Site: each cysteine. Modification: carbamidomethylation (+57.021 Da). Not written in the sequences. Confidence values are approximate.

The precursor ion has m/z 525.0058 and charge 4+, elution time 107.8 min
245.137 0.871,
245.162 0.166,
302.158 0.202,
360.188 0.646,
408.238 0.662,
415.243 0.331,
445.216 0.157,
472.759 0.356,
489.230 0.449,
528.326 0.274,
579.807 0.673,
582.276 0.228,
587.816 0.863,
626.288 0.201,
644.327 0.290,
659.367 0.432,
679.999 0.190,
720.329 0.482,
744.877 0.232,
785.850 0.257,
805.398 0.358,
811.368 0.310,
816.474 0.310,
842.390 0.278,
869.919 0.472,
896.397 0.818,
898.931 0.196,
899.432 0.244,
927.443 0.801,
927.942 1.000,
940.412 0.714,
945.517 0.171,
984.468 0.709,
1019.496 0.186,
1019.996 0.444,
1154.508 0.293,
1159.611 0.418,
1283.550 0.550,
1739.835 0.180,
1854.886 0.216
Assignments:
z2	245.137
z3	302.158
z4	415.243
z5	528.326
z6	659.367
z7 2+	408.238
z8 2+	472.759
z10 2+	579.807
z11 2+	644.327
z14 2+	805.398
z15 2+	869.919
c2	245.162
c3	360.188
c4	489.230
c5	626.288
c7	811.368
c8	940.412
c10	1154.508
c11	1283.550
c12 2+	720.329
c13 2+	785.850
c14 2+	842.390
c15 2+	898.931
c16 2+	927.443
c17 2+	984.468
z7+H	816.474
z8+H	945.517
z10+H	1159.611
z15+H	1739.835
c15 2+ 13C	899.432
c16 2+ 13C	927.942
Peptide candidates:
  NIDEHANEDVERMLLGNK (99%)
PTMs: none
Theoretical neutral mass: 2095.9957 Da
Protein: Ras-related protein Rab-10 (Rab10, P61027)
Species: Mus musculus
Order not fixed by the main ion series: N1-I2, A6-N7, D9-V10

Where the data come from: Organism: Mus musculus. Sample details: run type: fraction series; strain: C57BL/6; material: hippocampus; extract: synaptosome fraction; treatment: DSSO cross-linking; fraction: SCX fraction 18. Protein cleavage by trypsin. Acquired on LTQ Orbitrap Elite with ETD.